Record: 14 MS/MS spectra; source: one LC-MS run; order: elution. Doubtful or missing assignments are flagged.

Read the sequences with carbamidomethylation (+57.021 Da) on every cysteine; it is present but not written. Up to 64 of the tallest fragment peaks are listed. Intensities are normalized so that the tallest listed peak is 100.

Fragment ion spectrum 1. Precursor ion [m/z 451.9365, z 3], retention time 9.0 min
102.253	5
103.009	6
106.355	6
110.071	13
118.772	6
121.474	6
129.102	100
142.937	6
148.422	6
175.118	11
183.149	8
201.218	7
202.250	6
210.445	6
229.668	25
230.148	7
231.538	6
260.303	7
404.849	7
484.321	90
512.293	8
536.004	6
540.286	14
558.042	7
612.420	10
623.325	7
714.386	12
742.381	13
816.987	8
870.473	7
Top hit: RPGSAATTKPIVR [fairly high, 90%]
Monoisotopic mass: 1352.7888 Da | Precursor mass error: -0.9 ppm | Matched intensity: 40% | Cleavages seen: 4 of 12 | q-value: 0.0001
Peak assignments:
- 175.118: y1
- 484.321: y4
- 612.420: y5
- 540.286: b6
- 742.381: b8
- 870.473: b9
- 623.325: b7-H2O
- 512.293: a6
- 714.386: a8

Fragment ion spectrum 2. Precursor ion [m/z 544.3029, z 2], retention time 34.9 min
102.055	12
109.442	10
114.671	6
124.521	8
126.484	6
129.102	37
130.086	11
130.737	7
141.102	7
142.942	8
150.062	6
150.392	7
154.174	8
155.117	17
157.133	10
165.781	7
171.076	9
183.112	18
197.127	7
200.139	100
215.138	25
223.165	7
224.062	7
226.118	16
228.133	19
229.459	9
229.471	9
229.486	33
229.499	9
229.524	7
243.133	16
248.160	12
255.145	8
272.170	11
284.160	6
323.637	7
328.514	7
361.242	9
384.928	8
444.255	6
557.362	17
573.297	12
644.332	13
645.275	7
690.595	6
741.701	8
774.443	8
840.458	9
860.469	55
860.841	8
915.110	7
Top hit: NLSESPVITK [fairly high, 90%]
Monoisotopic mass: 1086.5921 Da | Precursor mass error: -0.8 ppm | Matched intensity: 41% | Cleavages seen: 4 of 9 | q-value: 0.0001
Peak assignments:
- 248.160: y2
- 361.242: y3
- 557.362: y5
- 860.469: y8
- 228.133: b2
- 129.102: y1-H2O
- 130.086: y1-NH3
- 200.139: a2
- 284.160: internal SPV
- 102.055: imm. E

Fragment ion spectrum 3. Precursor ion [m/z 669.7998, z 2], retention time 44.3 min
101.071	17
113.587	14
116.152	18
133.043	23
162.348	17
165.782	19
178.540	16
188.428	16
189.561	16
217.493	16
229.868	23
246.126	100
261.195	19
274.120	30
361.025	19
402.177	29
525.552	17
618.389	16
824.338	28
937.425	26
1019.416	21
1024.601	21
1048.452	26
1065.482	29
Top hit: CLQLSESENMK [fairly high, 90%]
Monoisotopic mass: 1337.5955 Da | Precursor mass error: -7.8 ppm | Matched intensity: 53% | Cleavages seen: 3 of 10 | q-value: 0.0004
Peak assignments:
- 824.338: y7
- 937.425: y8
- 1065.482: y9
- 274.120: b2
- 402.177: b3
- 1048.452: y9-NH3
- 133.043: a1
- 246.126: a2
- 101.071: imm. Q

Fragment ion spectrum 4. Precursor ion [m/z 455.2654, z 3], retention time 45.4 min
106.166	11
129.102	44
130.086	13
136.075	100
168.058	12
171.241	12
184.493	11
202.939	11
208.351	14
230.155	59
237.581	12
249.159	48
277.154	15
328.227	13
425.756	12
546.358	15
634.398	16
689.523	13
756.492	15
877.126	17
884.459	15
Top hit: YIETTPLTIKGK [fairly high, 90%]
Monoisotopic mass: 1362.7759 Da | Precursor mass error: -1.1 ppm | Matched intensity: 52% | Cleavages seen: 3 of 11 | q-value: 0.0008
Peak assignments:
- 546.358: y5
- 756.492: y7
- 277.154: b2
- 129.102: y1-H2O
- 130.086: y1-NH3
- 249.159: a2
- 136.075: imm. Y

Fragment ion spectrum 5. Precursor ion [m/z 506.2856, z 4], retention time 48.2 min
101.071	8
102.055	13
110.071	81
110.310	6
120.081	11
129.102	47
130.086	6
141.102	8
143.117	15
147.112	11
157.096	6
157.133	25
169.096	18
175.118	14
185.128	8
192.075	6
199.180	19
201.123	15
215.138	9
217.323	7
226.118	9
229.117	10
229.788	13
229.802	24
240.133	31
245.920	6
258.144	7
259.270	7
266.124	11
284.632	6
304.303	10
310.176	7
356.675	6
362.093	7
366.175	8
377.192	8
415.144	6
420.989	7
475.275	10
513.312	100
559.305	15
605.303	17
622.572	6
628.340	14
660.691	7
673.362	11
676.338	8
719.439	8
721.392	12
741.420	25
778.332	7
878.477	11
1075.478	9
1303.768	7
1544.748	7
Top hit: HQKVVEIAPAAHLDPQLR [fairly high, 90%]
Monoisotopic mass: 2021.1170 Da | Precursor mass error: -1.9 ppm | Matched intensity: 48% | Cleavages seen: 8 of 17 | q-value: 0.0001
Peak assignments:
- 175.118: y1
- 513.312: y4
- 628.340: y5
- 741.420: y6
- 878.477: y7
- 559.305: y10^2
- 266.124: b2
- 721.392: b6
- 377.192: b3-NH3
- 475.275: b4-H2O
- 240.133: internal APA
- 366.175: internal HLD
- 605.303: internal PAAHLD
- 101.071: imm. Q
- 102.055: imm. E
- 110.071: imm. H

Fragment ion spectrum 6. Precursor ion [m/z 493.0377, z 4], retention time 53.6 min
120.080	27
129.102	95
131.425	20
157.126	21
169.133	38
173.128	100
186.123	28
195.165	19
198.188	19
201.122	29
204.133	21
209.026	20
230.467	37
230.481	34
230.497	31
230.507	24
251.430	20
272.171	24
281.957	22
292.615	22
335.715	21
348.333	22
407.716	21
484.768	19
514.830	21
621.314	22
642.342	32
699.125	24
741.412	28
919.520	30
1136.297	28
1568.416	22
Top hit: VGVKEEVLPVGKLTQTSGK [fairly high, 90%]
Monoisotopic mass: 1968.1255 Da | Precursor mass error: -2.0 ppm | Matched intensity: 27% | Cleavages seen: 5 of 18 | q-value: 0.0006
Peak assignments:
- 204.133: y2
- 621.314: y6
- 919.520: y9
- 642.342: b6
- 741.412: b7
- 186.123: y2-H2O
- 129.102: a2

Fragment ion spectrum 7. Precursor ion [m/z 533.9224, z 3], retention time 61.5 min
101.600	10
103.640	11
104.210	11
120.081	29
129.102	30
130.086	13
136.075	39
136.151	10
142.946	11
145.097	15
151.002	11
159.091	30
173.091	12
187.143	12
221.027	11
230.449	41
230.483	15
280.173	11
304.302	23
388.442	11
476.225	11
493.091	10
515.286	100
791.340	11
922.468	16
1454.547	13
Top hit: ATGDWFYDQKVNR [low, 60%]; alternatively none of these [low, 40%]
Peak assignments:
- 922.468: y7
- 173.091: b2
- 145.097: a2
- 120.081: imm. F
- 136.075: imm. Y
- 159.091: imm. W

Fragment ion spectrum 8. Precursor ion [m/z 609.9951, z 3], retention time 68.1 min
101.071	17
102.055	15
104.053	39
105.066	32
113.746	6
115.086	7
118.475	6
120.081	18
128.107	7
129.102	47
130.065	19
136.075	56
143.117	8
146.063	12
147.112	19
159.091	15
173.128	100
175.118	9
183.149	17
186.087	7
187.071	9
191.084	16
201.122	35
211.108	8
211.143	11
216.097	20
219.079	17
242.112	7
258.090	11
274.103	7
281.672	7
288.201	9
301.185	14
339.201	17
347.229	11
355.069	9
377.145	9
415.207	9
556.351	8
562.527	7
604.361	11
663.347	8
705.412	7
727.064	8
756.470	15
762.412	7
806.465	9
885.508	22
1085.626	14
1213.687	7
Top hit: MSGEPIQTVESIRVPGK [fairly high, 90%]
Monoisotopic mass: 1826.9560 Da | Precursor mass error: +4.1 ppm | Matched intensity: 35% | Cleavages seen: 8 of 16 | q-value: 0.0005
Peak assignments:
- 147.112: y1
- 301.185: y3
- 556.351: y5
- 756.470: y7
- 885.508: y8
- 1085.626: y10
- 1213.687: y11
- 219.079: b2
- 129.102: y1-H2O
- 258.090: b3-H2O
- 191.084: a2
- 274.103: internal SGE
- 339.201: internal PIQ
- 101.071: imm. Q
- 102.055: imm. E
- 104.053: imm. M

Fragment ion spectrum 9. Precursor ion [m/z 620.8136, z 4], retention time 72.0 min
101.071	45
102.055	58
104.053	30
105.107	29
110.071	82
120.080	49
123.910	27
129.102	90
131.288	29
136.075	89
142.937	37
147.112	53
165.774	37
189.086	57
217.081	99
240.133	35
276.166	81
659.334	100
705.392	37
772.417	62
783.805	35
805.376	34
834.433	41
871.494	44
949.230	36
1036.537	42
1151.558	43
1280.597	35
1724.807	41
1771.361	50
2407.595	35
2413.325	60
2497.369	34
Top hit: NKESSLLVSELEDTTEKTAETR [fairly high, 90%]
Monoisotopic mass: 2479.2290 Da | Precursor mass error: -1.5 ppm | Matched intensity: 35% | Cleavages seen: 9 of 21 | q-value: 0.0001
Peak assignments:
- 276.166: y2
- 705.392: y6
- 834.433: y7
- 1036.537: y9
- 1151.558: y10
- 1280.597: y11
- 805.376: y14^2
- 659.334: b6
- 772.417: b7
- 871.494: b8
- 102.055: imm. E

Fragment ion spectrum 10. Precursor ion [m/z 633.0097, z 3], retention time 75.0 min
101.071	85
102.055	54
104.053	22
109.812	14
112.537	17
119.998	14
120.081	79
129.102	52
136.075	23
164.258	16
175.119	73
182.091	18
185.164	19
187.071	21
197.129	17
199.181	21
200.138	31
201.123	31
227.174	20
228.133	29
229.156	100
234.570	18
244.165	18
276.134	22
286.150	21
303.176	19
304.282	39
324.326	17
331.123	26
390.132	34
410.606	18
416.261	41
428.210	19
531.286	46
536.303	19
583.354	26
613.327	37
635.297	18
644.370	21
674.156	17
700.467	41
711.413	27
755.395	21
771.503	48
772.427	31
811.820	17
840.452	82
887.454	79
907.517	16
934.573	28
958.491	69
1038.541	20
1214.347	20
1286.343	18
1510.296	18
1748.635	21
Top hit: NLKGGLQEVADQLDLQR [high, 99%]
Monoisotopic mass: 1896.0065 Da | Precursor mass error: +0.4 ppm | Matched intensity: 43% | Cleavages seen: 12 of 16 | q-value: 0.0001
Peak assignments:
- 175.119: y1
- 303.176: y2
- 416.261: y3
- 531.286: y4
- 644.370: y5
- 772.427: y6
- 887.454: y7
- 958.491: y8
- 228.133: b2
- 583.354: b6
- 711.413: b7
- 840.452: b8
- 286.150: y2-NH3
- 755.395: y6-NH3
- 200.138: a2
- 428.210: internal GLQE
- 101.071: imm. Q
- 102.055: imm. E

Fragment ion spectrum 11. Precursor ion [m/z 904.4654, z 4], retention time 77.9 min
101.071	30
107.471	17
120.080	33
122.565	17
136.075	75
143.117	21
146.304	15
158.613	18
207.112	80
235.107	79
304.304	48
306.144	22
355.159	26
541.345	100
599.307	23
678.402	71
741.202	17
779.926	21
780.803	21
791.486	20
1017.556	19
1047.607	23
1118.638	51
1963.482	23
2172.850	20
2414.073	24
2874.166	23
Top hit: AYAPEQLQKQDNLTIDTQYYLAQQIHPVVAR [low, 60%]; alternatively none of these [low, 40%]
Peak assignments:
- 541.345: y5
- 678.402: y6
- 791.486: y7
- 1047.607: y9
- 1118.638: y10
- 235.107: b2
- 306.144: b3
- 207.112: a2
- 355.159: internal PEQ
- 101.071: imm. Q
- 136.075: imm. Y

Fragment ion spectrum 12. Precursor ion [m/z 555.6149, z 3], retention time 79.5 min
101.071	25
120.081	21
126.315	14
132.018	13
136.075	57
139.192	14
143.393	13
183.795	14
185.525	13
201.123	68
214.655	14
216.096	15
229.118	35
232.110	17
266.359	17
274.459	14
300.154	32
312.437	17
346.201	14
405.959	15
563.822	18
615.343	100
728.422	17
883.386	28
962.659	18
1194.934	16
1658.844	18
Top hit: DLAYCVSQLPLTER [fairly high, 90%]
Monoisotopic mass: 1663.8240 Da | Precursor mass error: -0.7 ppm | Matched intensity: 53% | Cleavages seen: 4 of 13 | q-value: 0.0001
Peak assignments:
- 615.343: y5
- 728.422: y6
- 229.118: b2
- 300.154: b3
- 201.123: a2
- 216.096: internal SQ
- 101.071: imm. Q
- 136.075: imm. Y

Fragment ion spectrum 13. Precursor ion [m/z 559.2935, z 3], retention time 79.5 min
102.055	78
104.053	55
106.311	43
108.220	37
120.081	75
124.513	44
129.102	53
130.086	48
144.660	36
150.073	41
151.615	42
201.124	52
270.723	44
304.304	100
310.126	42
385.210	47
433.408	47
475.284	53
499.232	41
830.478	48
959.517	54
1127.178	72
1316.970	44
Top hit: MGAGSSIIENLQSQLK [low, 60%]; alternatively none of these [low, 40%]
Peak assignments:
- 475.284: y4
- 830.478: y7
- 959.517: y8
- 129.102: y1-H2O
- 130.086: y1-NH3
- 102.055: imm. E
- 104.053: imm. M

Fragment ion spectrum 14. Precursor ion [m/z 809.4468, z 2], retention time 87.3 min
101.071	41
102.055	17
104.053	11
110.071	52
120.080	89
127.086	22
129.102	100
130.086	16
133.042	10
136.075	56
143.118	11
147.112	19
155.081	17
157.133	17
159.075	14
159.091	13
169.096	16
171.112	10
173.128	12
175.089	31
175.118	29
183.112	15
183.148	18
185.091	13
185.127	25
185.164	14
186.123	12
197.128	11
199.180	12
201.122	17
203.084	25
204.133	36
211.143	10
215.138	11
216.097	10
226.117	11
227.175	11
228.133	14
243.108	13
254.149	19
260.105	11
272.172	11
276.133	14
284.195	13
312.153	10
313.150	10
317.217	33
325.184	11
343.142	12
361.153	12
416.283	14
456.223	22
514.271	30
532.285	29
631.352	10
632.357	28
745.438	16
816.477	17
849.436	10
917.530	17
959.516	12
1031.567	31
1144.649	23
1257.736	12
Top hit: AMGTLLNTAISEVIGK [high, 99%]
Monoisotopic mass: 1616.8807 Da | Precursor mass error: -1.0 ppm | Matched intensity: 39% | Cleavages seen: 13 of 15 | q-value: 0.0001
Peak assignments:
- 147.112: y1
- 204.133: y2
- 317.217: y3
- 416.283: y4
- 632.357: y6
- 745.438: y7
- 816.477: y8
- 917.530: y9
- 1031.567: y10
- 1144.649: y11
- 1257.736: y12
- 203.084: b2
- 260.105: b3
- 361.153: b4
- 129.102: y1-H2O
- 130.086: y1-NH3
- 186.123: y2-H2O
- 343.142: b4-H2O
- 456.223: b5-H2O
- 175.089: a2
- 102.055: imm. E
- 104.053: imm. M

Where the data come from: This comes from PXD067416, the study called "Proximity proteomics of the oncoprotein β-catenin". Biological source: Homo sapiens. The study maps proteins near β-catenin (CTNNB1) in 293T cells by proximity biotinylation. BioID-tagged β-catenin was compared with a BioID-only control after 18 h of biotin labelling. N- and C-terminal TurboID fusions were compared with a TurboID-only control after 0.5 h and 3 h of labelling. Sample details: strain: HEK293T; material: cells, streptavidin pull-down of biotinylated proteins; treatment: biotin; dose: 500 µM biotin; time: 0.5 h biotin labelling; medium: DMEM with 10% fetal bovine serum. For digestion, trypsin was used. The spectra come from LTQ Orbitrap Velos, and fragmentation was by HCD.